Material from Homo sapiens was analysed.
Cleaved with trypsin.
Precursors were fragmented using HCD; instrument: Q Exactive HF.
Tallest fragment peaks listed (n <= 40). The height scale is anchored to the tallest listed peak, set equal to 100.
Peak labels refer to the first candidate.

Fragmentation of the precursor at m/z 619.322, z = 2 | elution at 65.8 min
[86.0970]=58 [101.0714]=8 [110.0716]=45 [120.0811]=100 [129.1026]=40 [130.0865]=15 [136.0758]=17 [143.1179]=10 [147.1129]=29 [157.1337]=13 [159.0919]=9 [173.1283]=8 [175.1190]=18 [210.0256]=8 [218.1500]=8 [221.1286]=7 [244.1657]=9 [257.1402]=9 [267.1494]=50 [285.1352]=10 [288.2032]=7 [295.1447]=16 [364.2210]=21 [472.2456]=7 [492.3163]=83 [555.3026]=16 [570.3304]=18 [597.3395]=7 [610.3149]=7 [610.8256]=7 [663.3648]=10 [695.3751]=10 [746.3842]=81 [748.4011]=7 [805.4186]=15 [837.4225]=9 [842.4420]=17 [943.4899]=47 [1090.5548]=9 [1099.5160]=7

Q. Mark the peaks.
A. y(1)+ +K 147.1129, y(5)+ 695.3751, y(6)+ +F 842.4420, y(7)+ +T 943.4899, y(7)++ 472.2456, y(8)+ +F 1090.5548, b(2)+ +FF 295.1447, y(1)-H2O+ 129.1026, y(1)-NH3+ 130.0865, a(2)+ 267.1494, parent-H2O++ 610.3149, immonium Q 101.0714, immonium F 120.0811, immonium Y 136.0758

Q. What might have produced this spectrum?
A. FFTFEQYKK [99%]

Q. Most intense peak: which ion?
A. Identity of m/z 120.0811: immonium F - the immonium ion of phenylalanine.

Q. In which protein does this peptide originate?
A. Mitochondrial 2-oxodicarboxylate carrier (SLC25A21, Q9BQT8), residues 91 to 99.

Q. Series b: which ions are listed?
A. b2.